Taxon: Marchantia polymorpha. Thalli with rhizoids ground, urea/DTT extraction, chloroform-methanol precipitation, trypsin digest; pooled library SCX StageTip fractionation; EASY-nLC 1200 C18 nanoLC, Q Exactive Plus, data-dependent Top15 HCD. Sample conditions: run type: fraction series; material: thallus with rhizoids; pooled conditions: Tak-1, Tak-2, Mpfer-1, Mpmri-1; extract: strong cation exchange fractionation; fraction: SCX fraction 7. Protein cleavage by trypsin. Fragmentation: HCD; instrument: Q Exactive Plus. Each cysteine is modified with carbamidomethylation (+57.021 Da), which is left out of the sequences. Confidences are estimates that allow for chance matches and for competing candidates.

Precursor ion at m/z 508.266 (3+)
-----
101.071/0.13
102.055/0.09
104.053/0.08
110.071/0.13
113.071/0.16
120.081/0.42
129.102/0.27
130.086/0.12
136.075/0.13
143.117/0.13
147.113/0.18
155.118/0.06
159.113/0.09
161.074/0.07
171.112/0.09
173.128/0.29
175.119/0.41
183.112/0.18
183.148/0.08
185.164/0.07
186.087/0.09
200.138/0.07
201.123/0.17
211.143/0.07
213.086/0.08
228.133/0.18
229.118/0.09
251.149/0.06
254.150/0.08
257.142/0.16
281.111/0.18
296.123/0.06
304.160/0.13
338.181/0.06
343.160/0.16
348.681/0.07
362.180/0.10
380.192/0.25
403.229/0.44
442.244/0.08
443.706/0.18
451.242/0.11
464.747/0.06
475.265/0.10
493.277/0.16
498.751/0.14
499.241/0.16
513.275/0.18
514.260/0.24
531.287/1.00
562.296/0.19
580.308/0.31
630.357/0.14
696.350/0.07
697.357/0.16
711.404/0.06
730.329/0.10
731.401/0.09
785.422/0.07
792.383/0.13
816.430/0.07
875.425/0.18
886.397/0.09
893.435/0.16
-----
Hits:
* ELHLSPDTVQVER | very strong, 99%
Modifications: none
Theoretical neutral mass: 1521.7787 Da
Share of listed intensity explained: 60%
Bonds covered: 9 of 12
Observed mass: 1521.776 Da
Fragment assignments:
Q immonium	101.071
a1	102.055
H immonium	110.071
internal-LS-CO	173.128
y1	175.119
internal-LS-H2O	183.112
internal-VQ-CO	200.138
internal-LS	201.123
internal-PD	213.086
internal-VQ	228.133
internal-VE	229.118
internal-LH	251.149
y4-H2O++	257.142
y2	304.160
internal-HLS	338.181
b3-H2O	362.180
b3	380.192
y3	403.229
b4-H2O	475.265
b4	493.277
y4-H2O	513.275
y4-NH3	514.260
y4	531.287
b5-H2O	562.296
b5	580.308
y5	630.357
y6	731.401
b7	792.383
b8-H2O	875.425
b8	893.435